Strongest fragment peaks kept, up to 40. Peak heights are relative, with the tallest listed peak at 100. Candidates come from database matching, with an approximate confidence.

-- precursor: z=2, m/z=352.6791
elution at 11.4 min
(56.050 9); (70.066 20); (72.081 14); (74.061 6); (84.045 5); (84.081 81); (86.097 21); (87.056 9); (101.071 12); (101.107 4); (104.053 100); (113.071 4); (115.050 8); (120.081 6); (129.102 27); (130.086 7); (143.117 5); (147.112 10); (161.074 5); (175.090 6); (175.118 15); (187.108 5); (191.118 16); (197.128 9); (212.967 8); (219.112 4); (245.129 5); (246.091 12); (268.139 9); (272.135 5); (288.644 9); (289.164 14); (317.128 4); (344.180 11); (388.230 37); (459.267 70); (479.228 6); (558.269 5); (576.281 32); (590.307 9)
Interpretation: GGMAVNR
How sure: near certain, 98%
Chemical formula: C27H49N11O9S; Matched intensity: 46%; Backbone bonds with an ion: 5 of 6; Measured neutral mass: 703.344 Da
Peaks accounted for: 104.05 = M immonium; 459.27 = y4; 388.23 = y3; 175.12 = y1; 289.16 = y2; 72.08 = V immonium; 246.09 = b3; 87.06 = a2; 590.31 = y5; 115.05 = b2; 272.14 = y2-17; 317.13 = b4

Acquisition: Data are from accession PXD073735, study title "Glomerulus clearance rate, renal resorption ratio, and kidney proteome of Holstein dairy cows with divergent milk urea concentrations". The sample originates from Bos taurus. Sample details: strain: German Holstein; material: kidney cortex and medulla; medium: total mixed ration, 15% crude protein. enzyme=trypsin. Recorded on Q Exactive HF.